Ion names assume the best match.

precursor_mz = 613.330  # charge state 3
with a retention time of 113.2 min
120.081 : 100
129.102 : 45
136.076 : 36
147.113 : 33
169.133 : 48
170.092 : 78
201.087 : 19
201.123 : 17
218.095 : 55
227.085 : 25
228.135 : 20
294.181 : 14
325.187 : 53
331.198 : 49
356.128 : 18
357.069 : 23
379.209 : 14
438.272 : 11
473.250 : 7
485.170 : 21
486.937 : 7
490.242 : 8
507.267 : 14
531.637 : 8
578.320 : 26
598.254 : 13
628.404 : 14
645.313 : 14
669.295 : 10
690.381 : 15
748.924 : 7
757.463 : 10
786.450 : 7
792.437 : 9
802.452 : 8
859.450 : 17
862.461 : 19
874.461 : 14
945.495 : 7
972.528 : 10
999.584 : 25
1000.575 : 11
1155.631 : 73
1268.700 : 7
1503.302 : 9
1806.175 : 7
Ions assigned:
ion	m/z
immonium F	120.08
y(1)-H2O+	129.10
y(1)+	147.11
a(2)+	218.10
y(2)+	294.18
internal PVQ	325.19
internal PVQL	438.27
y(8)++	473.25
y(14)+++	531.64
y(10)++	578.32
y(12)-NH3++	690.38
y(15)++	862.46
y(7)+	874.46
y(8)+	945.50
y(10)+	1155.63
y(11)+	1268.70
Ranked matches:
#1 NMPVQLPLAHSGWLFK | 90%
Mods: none; Elemental formula: C87H132N22O20S; Backbone bonds with an ion: 8 of 15; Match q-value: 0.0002; Observed mass: 1836.968 Da

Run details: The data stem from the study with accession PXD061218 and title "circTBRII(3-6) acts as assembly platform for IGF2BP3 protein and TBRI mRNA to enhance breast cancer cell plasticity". The sample was obtained from Homo sapiens. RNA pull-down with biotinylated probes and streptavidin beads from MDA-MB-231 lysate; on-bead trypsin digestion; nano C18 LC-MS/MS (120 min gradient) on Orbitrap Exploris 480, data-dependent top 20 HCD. Conditions of this sample: strain: MDA-MB-231; material: cell lysate; extract: RNA pull-down with biotinylated antisense probe, on-bead tryptic digest. Protease: trypsin. The instrument was Orbitrap Exploris 480, and the fragmentation method was HCD.